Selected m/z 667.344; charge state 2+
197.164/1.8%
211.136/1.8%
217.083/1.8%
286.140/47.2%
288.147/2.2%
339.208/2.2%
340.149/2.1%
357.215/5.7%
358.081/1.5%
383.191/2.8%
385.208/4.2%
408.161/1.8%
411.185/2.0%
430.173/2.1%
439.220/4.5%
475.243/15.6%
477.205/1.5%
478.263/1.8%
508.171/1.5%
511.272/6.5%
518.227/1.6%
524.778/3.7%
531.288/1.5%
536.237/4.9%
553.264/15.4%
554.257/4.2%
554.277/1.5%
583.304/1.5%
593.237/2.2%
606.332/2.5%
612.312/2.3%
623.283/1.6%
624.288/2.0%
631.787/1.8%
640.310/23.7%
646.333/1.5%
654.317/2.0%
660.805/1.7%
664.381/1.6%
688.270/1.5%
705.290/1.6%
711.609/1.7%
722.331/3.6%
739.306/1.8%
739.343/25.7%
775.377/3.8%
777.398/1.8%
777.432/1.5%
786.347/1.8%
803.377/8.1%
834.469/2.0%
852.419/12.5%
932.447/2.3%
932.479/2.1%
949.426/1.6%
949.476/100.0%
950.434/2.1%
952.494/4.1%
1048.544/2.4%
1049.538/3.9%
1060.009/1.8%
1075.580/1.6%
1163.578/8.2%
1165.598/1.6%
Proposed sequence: GIDVPIWNEYK (0.50); else GLDVPIWNEYK (0.50)
Mass alone cannot separate the I and L versions.
Peaks accounted for for the first candidate:
286.140 → b3
357.215 → a4
385.208 → b4
430.173 → internal WNE
439.220 → y3
475.243 → y7++
524.778 → y8++
536.237 → y4-NH3
553.264 → y4
593.237 → internal WNEY
640.310 → internal PIWNE
739.343 → y5
803.377 → internal PIWNEY
852.419 → y6
932.447 → y7-NH3
949.476 → y7
1048.544 → y8
1163.578 → y9

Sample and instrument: The sample was obtained from Adineta vaga. Sample details: material: whole animal soluble protein extract. The enzyme used for digestion was trypsin. Acquired on timsTOF Pro.